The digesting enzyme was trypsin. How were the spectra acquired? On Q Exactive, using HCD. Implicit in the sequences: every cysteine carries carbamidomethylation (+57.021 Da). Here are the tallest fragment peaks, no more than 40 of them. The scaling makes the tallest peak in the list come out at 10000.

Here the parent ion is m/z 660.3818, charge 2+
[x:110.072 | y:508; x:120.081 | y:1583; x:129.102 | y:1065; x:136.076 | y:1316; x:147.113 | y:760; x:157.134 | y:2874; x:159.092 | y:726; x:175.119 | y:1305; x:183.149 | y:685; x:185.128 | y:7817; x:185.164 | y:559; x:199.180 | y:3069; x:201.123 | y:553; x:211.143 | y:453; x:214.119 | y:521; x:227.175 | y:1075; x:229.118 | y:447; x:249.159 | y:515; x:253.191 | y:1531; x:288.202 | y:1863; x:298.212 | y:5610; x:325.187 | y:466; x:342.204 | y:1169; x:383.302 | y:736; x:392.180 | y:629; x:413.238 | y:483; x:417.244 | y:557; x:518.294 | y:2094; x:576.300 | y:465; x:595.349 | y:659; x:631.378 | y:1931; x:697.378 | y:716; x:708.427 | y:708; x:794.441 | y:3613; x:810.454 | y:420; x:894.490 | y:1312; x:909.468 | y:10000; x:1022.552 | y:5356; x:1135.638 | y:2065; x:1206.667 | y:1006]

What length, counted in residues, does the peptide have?
Peptide length = 11 residues.

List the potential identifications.
LALIDYLTEIR [0.99]

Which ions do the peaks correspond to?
[(136.08, "Imm-Y"), (157.13, "a2"), (175.12, "y1"), (185.13, "b2"), (199.18, "internal LI-CO"), (201.12, "internal ID-CO"), (227.18, "internal LI"), (229.12, "internal ID"), (288.20, "y2"), (298.21, "b3"), (342.20, "internal LID"), (392.18, "internal IDY"), (413.24, "internal ALID"), (417.24, "y3"), (518.29, "y4"), (631.38, "y5"), (794.44, "y6"), (909.47, "y7"), (1022.55, "y8"), (1135.64, "y9"), (1206.67, "y10")]

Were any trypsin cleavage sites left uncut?
The peptide contains none.

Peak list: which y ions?
y1, y2, y3, y4, y5, y6, y7, y8, y9 and y10.

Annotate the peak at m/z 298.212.
That's b3 at m/z 298.212, in other words the first 3 residues (LAL), charge 1+.